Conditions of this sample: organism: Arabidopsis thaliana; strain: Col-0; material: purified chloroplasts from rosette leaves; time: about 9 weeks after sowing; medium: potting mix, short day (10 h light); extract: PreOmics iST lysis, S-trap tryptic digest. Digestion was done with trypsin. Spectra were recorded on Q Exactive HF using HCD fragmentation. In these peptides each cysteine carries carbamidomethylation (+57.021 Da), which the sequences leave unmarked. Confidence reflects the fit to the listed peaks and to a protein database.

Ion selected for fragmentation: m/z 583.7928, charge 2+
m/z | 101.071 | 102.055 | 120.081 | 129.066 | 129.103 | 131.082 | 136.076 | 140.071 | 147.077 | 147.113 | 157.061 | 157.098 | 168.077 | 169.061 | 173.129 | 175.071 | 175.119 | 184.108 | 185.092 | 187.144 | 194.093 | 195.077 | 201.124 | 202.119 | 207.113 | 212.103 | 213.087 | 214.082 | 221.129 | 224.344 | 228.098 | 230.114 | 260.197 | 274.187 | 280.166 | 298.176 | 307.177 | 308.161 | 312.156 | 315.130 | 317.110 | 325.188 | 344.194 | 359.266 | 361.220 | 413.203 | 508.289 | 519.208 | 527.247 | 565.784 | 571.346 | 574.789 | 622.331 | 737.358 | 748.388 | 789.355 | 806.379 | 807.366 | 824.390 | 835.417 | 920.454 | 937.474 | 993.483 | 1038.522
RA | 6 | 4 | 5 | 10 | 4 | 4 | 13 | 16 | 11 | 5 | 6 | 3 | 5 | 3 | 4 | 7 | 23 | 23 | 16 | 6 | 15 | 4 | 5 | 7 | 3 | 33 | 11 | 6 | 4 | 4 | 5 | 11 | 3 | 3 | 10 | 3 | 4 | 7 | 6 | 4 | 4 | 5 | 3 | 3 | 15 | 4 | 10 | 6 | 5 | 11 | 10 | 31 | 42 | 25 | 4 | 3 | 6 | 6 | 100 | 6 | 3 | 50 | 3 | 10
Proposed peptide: QTISDNFSVR [0.99]
Molecular formula: C49H79N15O18 | Calculated mass: 1165.5728 Da | Precursor error: -1.5 ppm | Share of listed intensity explained: 61% | Bonds covered: 9 of 9 | Precursor neutral mass: 1165.571 Da | Residues the ladder does not order: none
Labelled peaks: y1 = 175.119; y2 = 274.187; y3 = 361.220; y4 = 508.289; y5 = 622.331; y6 = 737.358; y7 = 824.390; y8 = 937.474; y9 = 1038.522; b2 = 230.114; y3-NH3 = 344.194; y7-NH3 = 807.366; y8-NH3 = 920.454; b2-H2O = 212.103; b2-NH3 = 213.087; b3-H2O = 325.188; b4-NH3 = 413.203; b5-H2O = 527.247; a1 = 101.071; a2 = 202.119; prec-H2O²⁺ = 574.789; internal IS-CO = 173.129; internal IS = 201.124; internal SDN = 317.110; immonium F = 120.081